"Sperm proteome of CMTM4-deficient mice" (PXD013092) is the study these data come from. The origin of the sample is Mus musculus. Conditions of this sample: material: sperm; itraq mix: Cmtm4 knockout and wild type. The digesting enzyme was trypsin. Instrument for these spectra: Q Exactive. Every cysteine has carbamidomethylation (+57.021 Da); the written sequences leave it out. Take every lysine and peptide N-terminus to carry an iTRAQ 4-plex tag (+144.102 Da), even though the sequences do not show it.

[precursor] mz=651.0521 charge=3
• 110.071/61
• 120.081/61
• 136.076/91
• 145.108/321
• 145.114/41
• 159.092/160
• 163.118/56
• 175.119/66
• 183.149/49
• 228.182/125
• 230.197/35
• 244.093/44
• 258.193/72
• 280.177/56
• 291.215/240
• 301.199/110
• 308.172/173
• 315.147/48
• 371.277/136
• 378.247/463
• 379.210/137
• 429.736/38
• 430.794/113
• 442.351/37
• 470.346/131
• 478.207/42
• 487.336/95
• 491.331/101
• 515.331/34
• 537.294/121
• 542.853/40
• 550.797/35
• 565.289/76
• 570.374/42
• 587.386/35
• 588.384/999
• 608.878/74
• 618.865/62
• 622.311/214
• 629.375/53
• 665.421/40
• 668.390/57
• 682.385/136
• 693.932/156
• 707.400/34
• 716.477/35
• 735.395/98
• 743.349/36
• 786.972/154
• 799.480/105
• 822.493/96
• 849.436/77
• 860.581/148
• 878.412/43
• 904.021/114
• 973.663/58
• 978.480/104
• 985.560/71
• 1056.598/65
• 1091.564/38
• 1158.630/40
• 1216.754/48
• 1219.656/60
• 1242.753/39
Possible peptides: {"YAWGLNELKPISK": "99%"}
Elemental formula: C84[13C]9H147N20[15N]3O22
Calculated mass: 1950.1304 Da
Error: +2.1 ppm
Share of listed intensity explained: 72%
Bond coverage: 12 of 12
Precursor neutral mass: 1950.134 Da
Order not fixed by the main ion series: none
Peak identities:
• 110.071/61 <?>
• 120.081/61 <?>
• 136.076/91 <Y immonium>
• 145.108/321 <tag ion>
• 145.114/41 <?>
• 159.092/160 <W immonium>
• 163.118/56 <?>
• 175.119/66 <?>
• 183.149/49 <?>
• 228.182/125 <?>
• 230.197/35 <?>
• 244.093/44 <int(NE)>
• 258.193/72 <?>
• 280.177/56 <a1>
• 291.215/240 <y1>
• 301.199/110 <?>
• 308.172/173 <b1>
• 315.147/48 <int(AWG)>
• 371.277/136 <?>
• 378.247/463 <y2>
• 379.210/137 <b2>
• 429.736/38 <?>
• 430.794/113 <y5^2>
• 442.351/37 <?>
• 470.346/131 <?>
• 478.207/42 <?>
• 487.336/95 <y6^2>
• 491.331/101 <y3>
• 515.331/34 <int(ELK)>
• 537.294/121 <a3>
• 542.853/40 <y7-H2O^2>
• 550.797/35 <?>
• 565.289/76 <b3>
• 570.374/42 <y4-H2O>
• 587.386/35 <?>
• 588.384/999 <y4>
• 608.878/74 <y8^2>
• 618.865/62 <?>
• 622.311/214 <b4>
• 629.375/53 <int(NELK)>
• 665.421/40 <y9^2>
• 668.390/57 <?>
• 682.385/136 <b9^2>
• 693.932/156 <y10^2>
• 707.400/34 <a5>
• 716.477/35 <?>
• 735.395/98 <b5>
• 743.349/36 <?>
• 786.972/154 <y11^2>
• 799.480/105 <?>
• 822.493/96 <y12^2>
• 849.436/77 <b6>
• 860.581/148 <y5>
• 878.412/43 <?>
• 904.021/114 <?>
• 973.663/58 <y6>
• 978.480/104 <b7>
• 985.560/71 <?>
• 1056.598/65 <?>
• 1091.564/38 <b8>
• 1158.630/40 <?>
• 1216.754/48 <y8>
• 1219.656/60 <?>
• 1242.753/39 <?>